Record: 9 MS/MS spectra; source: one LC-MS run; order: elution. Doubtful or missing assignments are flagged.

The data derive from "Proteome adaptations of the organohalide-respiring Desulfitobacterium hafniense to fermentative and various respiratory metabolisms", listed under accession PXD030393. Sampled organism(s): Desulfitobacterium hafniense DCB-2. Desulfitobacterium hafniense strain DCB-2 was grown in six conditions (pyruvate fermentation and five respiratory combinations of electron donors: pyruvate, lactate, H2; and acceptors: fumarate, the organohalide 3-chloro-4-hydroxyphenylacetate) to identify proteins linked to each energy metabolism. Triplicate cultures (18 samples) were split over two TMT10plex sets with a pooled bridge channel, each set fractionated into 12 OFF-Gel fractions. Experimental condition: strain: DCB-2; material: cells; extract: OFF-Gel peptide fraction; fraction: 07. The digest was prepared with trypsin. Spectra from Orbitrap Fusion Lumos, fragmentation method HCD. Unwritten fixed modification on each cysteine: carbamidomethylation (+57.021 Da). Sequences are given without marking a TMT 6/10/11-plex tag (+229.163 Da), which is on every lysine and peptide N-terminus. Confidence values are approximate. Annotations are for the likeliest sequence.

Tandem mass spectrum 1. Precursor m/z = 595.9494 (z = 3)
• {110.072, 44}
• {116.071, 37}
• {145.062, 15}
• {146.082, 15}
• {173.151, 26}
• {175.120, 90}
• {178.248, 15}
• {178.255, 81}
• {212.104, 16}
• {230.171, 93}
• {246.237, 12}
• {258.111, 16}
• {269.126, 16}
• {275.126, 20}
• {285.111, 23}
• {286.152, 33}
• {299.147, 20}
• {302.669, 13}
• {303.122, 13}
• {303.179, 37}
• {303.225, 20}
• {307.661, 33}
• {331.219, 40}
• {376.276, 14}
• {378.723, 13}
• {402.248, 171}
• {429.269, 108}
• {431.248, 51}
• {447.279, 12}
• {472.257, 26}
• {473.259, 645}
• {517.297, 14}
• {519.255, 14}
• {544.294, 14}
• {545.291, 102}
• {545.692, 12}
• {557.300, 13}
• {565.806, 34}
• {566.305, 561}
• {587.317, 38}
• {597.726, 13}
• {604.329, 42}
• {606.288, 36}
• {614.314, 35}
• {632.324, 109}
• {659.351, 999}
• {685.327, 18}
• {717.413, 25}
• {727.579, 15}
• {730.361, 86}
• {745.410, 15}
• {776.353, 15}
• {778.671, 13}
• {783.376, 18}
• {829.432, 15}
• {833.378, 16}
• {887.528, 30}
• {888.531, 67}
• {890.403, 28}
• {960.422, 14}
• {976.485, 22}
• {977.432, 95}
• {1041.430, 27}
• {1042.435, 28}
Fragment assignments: 175.120: y1, 303.179: y2, 519.255: y4, 606.288: y5, 1041.430: y10, 431.248: b2, 545.291: b3, 632.324: b4, 745.410: b5, 286.152: y2-17, 776.353: y7-64, 833.378: y8-64, 890.403: y9-64, 977.432: y10-64, 614.314: b4-18, 517.297: a3, 604.329: a4, 717.413: a5, 230.171: tag ion, 1042.435: y10 iso1
Candidate peptides:
* SNNSISGGSM[Oxidation]SSEQR - 90%
Error: +5.7 ppm
Share of listed intensity explained: 21%
Cleavages seen: 8 of 14
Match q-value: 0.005
Order not shown by the fragments: S1-N2, S6-M10, S12-E13

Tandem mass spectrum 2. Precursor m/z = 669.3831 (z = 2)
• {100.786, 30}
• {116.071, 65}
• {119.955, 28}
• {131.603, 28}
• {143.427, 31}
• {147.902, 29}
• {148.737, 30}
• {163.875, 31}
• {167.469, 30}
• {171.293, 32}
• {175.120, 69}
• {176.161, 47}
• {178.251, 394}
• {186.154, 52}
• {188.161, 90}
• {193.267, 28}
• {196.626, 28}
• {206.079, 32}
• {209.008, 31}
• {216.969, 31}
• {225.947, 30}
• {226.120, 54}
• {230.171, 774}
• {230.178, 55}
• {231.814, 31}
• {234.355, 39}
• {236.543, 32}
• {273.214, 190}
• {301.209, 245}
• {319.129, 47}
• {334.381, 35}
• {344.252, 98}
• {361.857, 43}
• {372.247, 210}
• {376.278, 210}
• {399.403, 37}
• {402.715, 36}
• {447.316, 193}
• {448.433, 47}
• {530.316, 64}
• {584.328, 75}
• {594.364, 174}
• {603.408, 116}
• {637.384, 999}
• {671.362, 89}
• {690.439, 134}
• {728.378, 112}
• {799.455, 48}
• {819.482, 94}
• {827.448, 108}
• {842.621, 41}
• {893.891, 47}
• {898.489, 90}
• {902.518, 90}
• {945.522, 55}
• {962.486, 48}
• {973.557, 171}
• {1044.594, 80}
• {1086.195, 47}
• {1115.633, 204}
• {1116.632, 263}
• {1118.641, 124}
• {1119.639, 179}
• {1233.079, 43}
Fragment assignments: 376.278: y1, 447.316: y2, 603.408: y4, 690.439: y5, 819.482: y6, 301.209: b1, 372.247: b2, 962.486: b8, 902.518: y7-64, 973.557: y8-64, 584.328: b4-64, 671.362: b5-64, 728.378: b6-64, 827.448: b7-64, 898.489: b8-64, 273.214: a1, 344.252: a2, 637.384: prec-64^2, 230.171: tag ion
Candidate peptides:
* AAM[Oxidation]ESGVAK - 95%
Error: +6.7 ppm
Share of listed intensity explained: 58%
Cleavages seen: 7 of 8
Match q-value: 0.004
Order not shown by the fragments: G6-V7

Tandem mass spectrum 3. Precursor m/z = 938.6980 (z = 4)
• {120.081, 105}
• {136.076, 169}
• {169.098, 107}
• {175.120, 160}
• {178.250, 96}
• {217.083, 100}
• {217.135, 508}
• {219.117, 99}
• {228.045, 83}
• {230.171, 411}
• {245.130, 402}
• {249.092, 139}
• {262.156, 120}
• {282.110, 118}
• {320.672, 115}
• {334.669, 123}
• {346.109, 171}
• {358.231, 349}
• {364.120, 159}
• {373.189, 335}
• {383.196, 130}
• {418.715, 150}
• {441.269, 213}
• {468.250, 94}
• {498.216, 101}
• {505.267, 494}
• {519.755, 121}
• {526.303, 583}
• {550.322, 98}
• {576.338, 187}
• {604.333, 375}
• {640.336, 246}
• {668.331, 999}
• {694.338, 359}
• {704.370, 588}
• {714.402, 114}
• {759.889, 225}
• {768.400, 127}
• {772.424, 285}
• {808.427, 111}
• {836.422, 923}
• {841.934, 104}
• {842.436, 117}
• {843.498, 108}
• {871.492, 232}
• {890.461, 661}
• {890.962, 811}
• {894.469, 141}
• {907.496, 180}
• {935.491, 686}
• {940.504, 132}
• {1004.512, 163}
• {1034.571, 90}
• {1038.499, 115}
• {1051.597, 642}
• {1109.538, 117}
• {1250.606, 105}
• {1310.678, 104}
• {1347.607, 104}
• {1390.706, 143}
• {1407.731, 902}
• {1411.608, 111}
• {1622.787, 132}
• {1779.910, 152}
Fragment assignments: none made
Candidate peptides: unidentified

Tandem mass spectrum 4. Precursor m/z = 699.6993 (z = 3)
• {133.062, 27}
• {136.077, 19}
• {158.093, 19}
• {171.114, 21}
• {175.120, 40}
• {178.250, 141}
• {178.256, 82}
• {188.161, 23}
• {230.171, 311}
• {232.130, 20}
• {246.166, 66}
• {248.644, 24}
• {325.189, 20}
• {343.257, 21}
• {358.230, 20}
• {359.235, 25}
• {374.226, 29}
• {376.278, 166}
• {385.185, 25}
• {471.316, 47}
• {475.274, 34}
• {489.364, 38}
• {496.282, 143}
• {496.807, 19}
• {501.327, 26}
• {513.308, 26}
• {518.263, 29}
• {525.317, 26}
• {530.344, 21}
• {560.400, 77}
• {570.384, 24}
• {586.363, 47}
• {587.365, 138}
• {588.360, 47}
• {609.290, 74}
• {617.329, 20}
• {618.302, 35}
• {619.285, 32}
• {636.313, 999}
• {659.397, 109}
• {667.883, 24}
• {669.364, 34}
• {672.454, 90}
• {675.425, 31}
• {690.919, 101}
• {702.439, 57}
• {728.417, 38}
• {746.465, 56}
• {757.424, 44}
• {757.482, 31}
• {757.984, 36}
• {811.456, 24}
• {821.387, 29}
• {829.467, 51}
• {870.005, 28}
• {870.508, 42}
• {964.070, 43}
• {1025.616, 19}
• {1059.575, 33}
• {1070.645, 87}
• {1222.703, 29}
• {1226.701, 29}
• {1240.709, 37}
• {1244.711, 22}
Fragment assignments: none made
Candidate peptides: no peptide assigned

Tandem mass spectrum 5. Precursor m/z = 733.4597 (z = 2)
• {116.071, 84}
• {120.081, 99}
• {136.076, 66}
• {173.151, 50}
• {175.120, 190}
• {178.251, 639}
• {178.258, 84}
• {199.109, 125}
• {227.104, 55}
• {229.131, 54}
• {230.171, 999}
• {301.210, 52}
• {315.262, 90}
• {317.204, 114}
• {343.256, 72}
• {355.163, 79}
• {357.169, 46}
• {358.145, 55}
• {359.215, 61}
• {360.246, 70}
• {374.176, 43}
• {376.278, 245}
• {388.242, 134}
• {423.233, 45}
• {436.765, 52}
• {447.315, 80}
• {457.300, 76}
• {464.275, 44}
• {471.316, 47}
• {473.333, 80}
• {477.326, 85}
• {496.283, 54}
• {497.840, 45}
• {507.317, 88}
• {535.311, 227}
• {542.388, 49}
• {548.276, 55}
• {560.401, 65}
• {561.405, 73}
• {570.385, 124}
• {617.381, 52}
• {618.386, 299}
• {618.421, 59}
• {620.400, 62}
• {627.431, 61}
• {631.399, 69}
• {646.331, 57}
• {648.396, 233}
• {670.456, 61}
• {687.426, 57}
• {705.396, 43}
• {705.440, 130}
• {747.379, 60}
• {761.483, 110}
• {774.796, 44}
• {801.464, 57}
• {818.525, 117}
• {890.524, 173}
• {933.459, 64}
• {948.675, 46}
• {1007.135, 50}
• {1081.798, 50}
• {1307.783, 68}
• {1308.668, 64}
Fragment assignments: 376.278: y1, 477.326: y2, 705.440: y4, 818.525: y5, 317.204: b1, 388.242: b2, 535.311: b3, 648.396: b4, 761.483: b5, 890.524: b6, 687.426: y4-18, 457.300: y6-18^2, 360.246: a2, 507.317: a3, 620.400: a4, 120.081: F immonium, 230.171: tag ion
Candidate peptides:
* SAFLIEVTK - 90%
Error: +6.2 ppm
Share of listed intensity explained: 44%
Cleavages seen: 8 of 8
Order not shown by the fragments: none

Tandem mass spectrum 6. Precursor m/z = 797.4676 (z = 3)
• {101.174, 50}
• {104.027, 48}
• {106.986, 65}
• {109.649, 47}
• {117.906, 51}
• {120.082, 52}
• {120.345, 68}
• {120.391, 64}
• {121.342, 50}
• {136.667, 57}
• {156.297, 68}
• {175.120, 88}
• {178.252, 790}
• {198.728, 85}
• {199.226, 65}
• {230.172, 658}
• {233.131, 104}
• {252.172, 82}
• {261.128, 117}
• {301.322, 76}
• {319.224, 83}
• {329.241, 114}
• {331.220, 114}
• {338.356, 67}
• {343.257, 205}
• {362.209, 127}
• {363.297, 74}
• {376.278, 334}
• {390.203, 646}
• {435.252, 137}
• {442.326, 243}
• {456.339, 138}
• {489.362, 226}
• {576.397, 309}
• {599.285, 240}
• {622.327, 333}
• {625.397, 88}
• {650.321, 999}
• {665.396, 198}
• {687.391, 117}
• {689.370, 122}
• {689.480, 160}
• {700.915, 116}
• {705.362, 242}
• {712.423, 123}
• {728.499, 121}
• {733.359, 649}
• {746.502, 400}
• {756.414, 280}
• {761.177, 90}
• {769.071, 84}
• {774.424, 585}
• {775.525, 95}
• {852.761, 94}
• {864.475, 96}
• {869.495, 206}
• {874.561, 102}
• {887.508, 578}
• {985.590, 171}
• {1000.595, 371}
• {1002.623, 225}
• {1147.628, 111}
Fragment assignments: 376.278: y1, 489.362: y2, 576.397: y3, 689.480: y4, 746.502: y5, 874.561: y6, 1002.623: y7, 331.220: b1, 687.391: b5, 774.424: b6, 887.508: b7, 1000.595: b8, 1147.628: b9, 985.590: y7-17, 756.414: b6-18, 869.495: b7-18, 230.172: tag ion
Candidate peptides:
* TVAEGSLLM[Oxidation]LQQQGLSLK - 99%
Error: +6.4 ppm
Share of listed intensity explained: 40%
Cleavages seen: 13 of 17
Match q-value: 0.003
Order not shown by the fragments: V2-G5, L10-Q11

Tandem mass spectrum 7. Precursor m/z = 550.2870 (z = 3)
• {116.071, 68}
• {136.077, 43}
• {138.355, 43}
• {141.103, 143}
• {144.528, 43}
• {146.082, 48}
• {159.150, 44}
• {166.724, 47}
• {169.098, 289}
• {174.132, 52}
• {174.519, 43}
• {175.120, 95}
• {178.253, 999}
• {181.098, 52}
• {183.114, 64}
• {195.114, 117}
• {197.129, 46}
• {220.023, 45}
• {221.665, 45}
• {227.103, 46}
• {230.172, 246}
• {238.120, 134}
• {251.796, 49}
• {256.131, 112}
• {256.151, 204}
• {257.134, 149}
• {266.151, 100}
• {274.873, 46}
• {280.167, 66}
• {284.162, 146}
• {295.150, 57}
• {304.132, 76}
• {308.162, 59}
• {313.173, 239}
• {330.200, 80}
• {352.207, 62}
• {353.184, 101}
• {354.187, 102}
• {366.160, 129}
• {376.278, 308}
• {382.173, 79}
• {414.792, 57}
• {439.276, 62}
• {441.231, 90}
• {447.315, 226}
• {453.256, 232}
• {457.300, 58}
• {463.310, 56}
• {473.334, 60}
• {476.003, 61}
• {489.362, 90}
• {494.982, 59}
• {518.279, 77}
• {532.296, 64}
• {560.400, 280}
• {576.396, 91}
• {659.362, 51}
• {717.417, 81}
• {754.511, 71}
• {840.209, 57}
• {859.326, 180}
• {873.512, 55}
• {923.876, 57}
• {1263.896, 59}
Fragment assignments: none made
Candidate peptides: not identified

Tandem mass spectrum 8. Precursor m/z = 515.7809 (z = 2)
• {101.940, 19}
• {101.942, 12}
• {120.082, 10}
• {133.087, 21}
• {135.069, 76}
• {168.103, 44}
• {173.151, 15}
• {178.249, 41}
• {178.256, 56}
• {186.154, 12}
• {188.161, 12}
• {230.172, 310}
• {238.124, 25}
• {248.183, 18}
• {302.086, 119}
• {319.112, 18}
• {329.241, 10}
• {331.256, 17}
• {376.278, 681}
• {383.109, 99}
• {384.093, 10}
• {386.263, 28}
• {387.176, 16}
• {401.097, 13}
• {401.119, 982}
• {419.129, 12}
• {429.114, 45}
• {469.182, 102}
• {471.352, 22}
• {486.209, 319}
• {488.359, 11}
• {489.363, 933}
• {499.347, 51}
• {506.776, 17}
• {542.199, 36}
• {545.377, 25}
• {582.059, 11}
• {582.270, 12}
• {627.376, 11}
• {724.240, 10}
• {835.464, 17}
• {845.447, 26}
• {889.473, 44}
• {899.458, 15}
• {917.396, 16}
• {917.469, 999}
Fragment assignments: none made
Candidate peptides: none found

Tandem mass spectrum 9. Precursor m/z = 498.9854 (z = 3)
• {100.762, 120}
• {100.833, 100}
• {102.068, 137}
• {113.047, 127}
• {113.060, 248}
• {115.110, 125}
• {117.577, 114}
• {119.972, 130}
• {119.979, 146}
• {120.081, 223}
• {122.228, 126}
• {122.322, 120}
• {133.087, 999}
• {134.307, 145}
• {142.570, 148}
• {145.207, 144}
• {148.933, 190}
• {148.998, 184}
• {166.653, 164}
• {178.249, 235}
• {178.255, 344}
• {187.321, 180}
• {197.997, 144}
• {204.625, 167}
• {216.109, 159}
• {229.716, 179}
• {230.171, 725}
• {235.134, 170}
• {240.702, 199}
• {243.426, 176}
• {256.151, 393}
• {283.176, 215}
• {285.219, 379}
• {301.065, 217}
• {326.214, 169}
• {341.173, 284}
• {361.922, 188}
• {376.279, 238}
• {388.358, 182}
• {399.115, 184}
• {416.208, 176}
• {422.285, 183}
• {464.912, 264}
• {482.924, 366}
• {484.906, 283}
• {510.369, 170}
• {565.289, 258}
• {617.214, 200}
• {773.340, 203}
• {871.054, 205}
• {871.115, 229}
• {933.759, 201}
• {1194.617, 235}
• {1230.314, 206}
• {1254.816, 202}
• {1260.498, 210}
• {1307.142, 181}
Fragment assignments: none made
Candidate peptides: none found